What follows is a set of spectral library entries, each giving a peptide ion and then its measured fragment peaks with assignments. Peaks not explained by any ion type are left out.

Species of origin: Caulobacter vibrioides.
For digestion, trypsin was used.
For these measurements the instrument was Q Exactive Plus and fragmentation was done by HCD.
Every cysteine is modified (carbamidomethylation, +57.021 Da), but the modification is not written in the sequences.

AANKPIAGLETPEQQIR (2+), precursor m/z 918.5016
m/z 1451.785, h 100.00, label y13
m/z 243.145, h 30.22, label internal-NK
m/z 1170.611, h 27.64, label y10
m/z 1241.648, h 22.75, label y11
m/z 257.125, h 18.04, label b3
m/z 770.414, h 14.16, label y6
m/z 871.465, h 12.08, label y7
m/z 143.081, h 11.63, label b2
m/z 1000.506, h 10.87, label y8
m/z 368.193, h 9.33, label b4-NH3
m/z 1113.580, h 7.89, label y9
m/z 385.221, h 6.85, label b4
m/z 790.441, h 6.41, label y14^2
m/z 175.119, h 6.14, label y1
m/z 666.393, h 5.98, label b7
m/z 909.994, h 5.69, label precursor-NH3^2
m/z 544.323, h 5.26, label y4
m/z 282.181, h 5.16, label internal-PIA
m/z 183.149, h 4.54, label internal-PI-CO
m/z 314.182, h 4.49, label internal-ANK
m/z 1434.755, h 4.44, label y13-NH3
m/z 367.209, h 4.43, label b4-H2O
m/z 726.395, h 4.42, label y13^2
m/z 595.355, h 3.87, label b6
m/z 482.273, h 3.78, label b5
m/z 1066.589, h 3.30, label b11
m/z 211.144, h 2.81, label internal-PI
m/z 836.498, h 1.56, label b9
m/z 288.203, h 1.42, label y2
m/z 416.260, h 1.34, label y3
m/z 186.087, h 1.34, label internal-AN
m/z 339.202, h 1.32, label internal-PIAG
m/z 581.331, h 1.22, label internal-PIAGLE
m/z 847.467, h 1.20, label y15^2
m/z 339.241, h 1.00, label internal-KPI
Confidence: secure

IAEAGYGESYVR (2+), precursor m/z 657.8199
m/z 930.436, h 100.00, label y8
m/z 185.129, h 99.80, label b2
m/z 157.134, h 84.57, label a2
m/z 710.345, h 68.95, label y6
m/z 1001.474, h 51.81, label y9
m/z 1130.515, h 29.86, label y10
m/z 873.413, h 26.54, label y7
m/z 201.086, h 23.94, label internal-AE
m/z 314.170, h 23.33, label b3
m/z 175.119, h 18.58, label y1
Confidence: secure